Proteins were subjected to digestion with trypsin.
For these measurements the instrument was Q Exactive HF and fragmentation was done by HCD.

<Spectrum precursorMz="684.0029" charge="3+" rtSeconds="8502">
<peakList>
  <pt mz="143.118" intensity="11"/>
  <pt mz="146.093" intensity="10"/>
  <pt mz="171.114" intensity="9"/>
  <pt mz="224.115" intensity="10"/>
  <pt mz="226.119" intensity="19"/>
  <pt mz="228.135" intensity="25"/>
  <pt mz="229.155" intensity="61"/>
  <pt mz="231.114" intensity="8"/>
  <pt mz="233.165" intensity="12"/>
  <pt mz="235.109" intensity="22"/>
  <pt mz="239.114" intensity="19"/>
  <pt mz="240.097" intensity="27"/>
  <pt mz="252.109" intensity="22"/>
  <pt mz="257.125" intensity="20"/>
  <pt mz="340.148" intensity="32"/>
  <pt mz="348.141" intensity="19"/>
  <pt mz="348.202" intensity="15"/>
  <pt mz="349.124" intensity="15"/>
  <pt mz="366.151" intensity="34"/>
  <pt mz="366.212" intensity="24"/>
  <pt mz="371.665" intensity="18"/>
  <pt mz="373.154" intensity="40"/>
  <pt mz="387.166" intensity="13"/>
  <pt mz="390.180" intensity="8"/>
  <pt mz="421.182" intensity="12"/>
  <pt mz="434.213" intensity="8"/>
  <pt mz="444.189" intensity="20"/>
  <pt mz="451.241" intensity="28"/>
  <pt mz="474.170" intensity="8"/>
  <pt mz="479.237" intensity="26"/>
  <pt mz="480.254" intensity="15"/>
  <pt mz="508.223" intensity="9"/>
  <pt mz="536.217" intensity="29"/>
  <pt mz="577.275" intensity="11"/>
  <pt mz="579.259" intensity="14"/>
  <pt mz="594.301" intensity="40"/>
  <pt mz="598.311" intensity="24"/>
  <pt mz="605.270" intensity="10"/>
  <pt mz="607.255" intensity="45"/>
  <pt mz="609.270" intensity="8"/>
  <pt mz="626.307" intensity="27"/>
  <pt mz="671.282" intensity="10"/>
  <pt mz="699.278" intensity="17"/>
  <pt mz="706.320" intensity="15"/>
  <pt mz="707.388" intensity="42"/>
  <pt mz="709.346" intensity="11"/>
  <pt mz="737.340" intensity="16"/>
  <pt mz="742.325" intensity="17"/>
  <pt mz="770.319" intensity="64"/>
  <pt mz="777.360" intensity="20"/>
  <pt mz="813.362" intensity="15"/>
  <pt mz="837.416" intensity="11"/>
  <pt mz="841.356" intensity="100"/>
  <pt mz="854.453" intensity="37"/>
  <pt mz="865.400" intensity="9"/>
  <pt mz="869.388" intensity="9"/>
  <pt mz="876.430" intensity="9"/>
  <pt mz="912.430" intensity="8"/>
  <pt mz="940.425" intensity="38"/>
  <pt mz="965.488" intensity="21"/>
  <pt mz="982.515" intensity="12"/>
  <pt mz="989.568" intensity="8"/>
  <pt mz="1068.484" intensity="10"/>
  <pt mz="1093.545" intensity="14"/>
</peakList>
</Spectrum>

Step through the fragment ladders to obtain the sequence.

Neutral mass 2048.987 Da (precursor m/z 684.0029, 3+).

In the y series, reading runs from the C-terminus and begins at water plus a proton (19.018):
y2 229.155: +210.137 = a gap that fits L/I + P (order open)
y3 366.212: +137.057 = H
y4 480.254: +114.042 = N
y5 594.301: +114.047 = N
y6 707.388: +113.087 = L/I
y7 854.453: +147.065 = F
y8 982.515: +128.062 = Q
How far from the last y ion to MH+? 1067.48 = an open gap

b series, N-terminal residue first, counted from a proton (1.007):
b ion 444.189: +443.182 = an open gap
b ion 607.255: +163.066 = Y
b ion 770.319: +163.064 = Y
b ion 841.356: +71.037 = A
b ion 940.425: +99.069 = V
b ion 1068.484: +128.059 = Q

That gives (443.182 Da)YYAVQQFLNNH(210.137 Da); these steps do not settle the rest. L = Leu or Ile.

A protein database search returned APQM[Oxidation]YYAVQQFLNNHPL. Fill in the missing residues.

Gap 443.182 -> APQM[Oxidation] (443.184)
Gap 210.137 -> PL (210.137)
Total: 2048.978 Da calculated, 2048.987 Da from the precursor.

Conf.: 99%
Peak identities: y2 (229.155), y3 (366.212), y4 (480.254), y5 (594.301), y6 (707.388), y7 (854.453), y8 (982.515), b4 (444.189), b5 (607.255), b6 (770.319), b7 (841.356), b8 (940.425), b9 (1068.484), y3-H2O (348.202), y5-NH3 (577.275), y8-NH3 (965.488), y9-NH3 (1093.545), b6-CH4SO (706.320), b7-CH4SO (777.360), b8-CH4SO (876.430), a5 (579.259), a6 (742.325), a7 (813.362), a8 (912.430), internal AV-CO (143.118), internal AV (171.114), internal NH-CO (224.115), internal PQ (226.119), internal VQ (228.135), internal YA (235.109), internal NH (252.109), internal QQ (257.125), internal NNH (366.151), internal PQM[Oxidation] (373.154), internal M[Oxidation]YY (474.170), internal LNNH (479.237), internal PQM[Oxidation]Y (536.217), internal PQM[Oxidation]YY (699.278)